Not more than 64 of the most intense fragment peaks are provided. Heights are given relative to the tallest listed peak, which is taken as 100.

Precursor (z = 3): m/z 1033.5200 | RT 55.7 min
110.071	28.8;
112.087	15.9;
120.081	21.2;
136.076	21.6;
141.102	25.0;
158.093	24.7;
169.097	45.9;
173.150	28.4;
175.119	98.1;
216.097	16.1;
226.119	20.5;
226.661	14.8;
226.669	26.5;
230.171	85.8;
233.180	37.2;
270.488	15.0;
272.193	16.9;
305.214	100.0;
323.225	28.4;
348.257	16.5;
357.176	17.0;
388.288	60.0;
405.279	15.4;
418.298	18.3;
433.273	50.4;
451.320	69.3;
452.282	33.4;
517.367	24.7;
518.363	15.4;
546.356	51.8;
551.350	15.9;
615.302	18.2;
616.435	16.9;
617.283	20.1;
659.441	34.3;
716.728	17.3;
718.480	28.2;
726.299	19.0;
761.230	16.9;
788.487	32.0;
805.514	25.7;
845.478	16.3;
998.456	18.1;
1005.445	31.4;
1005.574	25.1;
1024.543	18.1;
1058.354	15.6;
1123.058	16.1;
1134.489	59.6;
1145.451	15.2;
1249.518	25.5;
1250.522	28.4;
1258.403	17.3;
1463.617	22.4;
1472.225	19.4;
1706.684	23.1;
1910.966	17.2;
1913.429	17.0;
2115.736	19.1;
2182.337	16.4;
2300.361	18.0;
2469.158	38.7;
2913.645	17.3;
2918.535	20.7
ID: [+304.2071]-QIIETAK[+304.2071]QDVDDEYSMQYSAR (99%)
Molecular formula: C121[13C]14H214N30[15N]4O46S
Calculated monoisotopic mass: 3097.5523 Da
Error: -4.6 ppm
Share of listed intensity explained: 36%
Cleavages seen: 10 of 20
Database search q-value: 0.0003
From protein: SWI/SNF-related matrix-associated actin-dependent regulator of chromatin subfamily A member 2 (SMARCA2, P51531)
Location: 676-696
Taxon: Homo sapiens
Observed mass: 3097.538 Da
Ion assignments: 112.087: immonium R-NH3 | 136.076: immonium Y | 158.093: y1-NH3 | 175.119: y1 | 305.214: tag ion | 405.279: a1 | 433.273: b1 | 518.363: a2 | 546.356: b2 | 659.441: b3 | 788.487: b4 | 1005.445: y8 | 1134.489: y9 | 1249.518: y10 | 1250.522: y10 iso1 | 1463.617: y12 | 1706.684: y14

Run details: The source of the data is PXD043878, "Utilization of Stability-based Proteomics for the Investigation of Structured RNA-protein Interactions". The analysed material came from Homo sapiens. Peptides were produced with trypsin as the protease. Fragmentation by HCD; spectra measured on Orbitrap Exploris 480.